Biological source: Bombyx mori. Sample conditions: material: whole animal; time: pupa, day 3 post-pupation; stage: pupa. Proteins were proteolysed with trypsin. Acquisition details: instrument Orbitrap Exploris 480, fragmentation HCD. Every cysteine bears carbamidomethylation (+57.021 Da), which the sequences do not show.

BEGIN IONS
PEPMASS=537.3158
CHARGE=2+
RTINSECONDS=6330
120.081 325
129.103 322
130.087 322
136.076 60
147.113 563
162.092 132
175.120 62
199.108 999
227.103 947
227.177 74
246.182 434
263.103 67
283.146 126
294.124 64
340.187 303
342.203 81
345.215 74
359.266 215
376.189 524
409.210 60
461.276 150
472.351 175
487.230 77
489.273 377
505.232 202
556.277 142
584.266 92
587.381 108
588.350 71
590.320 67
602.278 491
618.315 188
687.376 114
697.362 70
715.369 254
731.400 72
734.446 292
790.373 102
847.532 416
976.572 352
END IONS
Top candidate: PELFDIIVK
How sure: 0.99
Molecular formula: C52H84N10O14
Mass error: +0.2 ppm
Matched intensity: 84%
Backbone bonds with an ion: 8 of 8
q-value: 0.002
Source protein: Serine hydroxymethyltransferase (692975, Q2F5L3)
Location: 15-23
Protein's organism: Bombyx mori
Order not fixed by the main ion series: none
Peak annotations:
120.081,imm F
129.103,y1-H2O+
130.087,y1-NH3+
147.113,y1+
199.108,a2+
227.103,b2+
227.177,internal II
246.182,y2+
263.103,internal FD
340.187,b3+
342.203,internal DII
359.266,y3+
376.189,internal LFD
472.351,y4+
489.273,internal LFDI
505.232,internal ELFD
587.381,y5+
602.278,b5+
687.376,a6+
697.362,b6-H2O+
715.369,b6+
734.446,y6+
847.532,y7+
976.572,y8+